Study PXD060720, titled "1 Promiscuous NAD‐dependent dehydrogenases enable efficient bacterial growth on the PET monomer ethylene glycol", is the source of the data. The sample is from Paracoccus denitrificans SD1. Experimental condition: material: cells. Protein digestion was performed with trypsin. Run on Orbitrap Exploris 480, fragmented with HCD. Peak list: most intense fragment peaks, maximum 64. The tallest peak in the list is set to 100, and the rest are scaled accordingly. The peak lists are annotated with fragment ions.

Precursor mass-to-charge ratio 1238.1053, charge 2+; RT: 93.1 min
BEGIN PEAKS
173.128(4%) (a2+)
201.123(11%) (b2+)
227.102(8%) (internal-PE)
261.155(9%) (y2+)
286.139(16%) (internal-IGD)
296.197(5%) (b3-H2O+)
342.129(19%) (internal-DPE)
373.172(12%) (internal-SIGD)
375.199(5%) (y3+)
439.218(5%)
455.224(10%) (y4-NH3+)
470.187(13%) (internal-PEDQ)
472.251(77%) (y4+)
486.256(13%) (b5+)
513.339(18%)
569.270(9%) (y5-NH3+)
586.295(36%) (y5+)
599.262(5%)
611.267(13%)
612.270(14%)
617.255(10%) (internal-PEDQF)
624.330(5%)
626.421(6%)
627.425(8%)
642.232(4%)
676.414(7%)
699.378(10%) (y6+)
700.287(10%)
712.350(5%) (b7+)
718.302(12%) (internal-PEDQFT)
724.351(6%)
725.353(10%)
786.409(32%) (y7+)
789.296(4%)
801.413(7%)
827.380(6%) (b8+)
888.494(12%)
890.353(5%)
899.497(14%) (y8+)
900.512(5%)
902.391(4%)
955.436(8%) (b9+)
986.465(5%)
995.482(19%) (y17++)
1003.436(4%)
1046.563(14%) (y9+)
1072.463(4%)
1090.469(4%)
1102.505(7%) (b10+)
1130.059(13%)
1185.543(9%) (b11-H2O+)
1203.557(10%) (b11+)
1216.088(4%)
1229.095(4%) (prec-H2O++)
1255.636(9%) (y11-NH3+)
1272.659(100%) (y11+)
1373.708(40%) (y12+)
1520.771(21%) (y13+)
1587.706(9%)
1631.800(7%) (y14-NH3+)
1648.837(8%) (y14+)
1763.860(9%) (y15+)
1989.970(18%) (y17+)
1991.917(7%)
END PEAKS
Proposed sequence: ISIGDPEDQFTPEFLSLNPNNK (0.99)
Precursor mass error: -0.2 ppm | Matched intensity: 76% | Source protein: Glutathione S-transferase, N-terminal domain (Pden_2264, A1B4B2)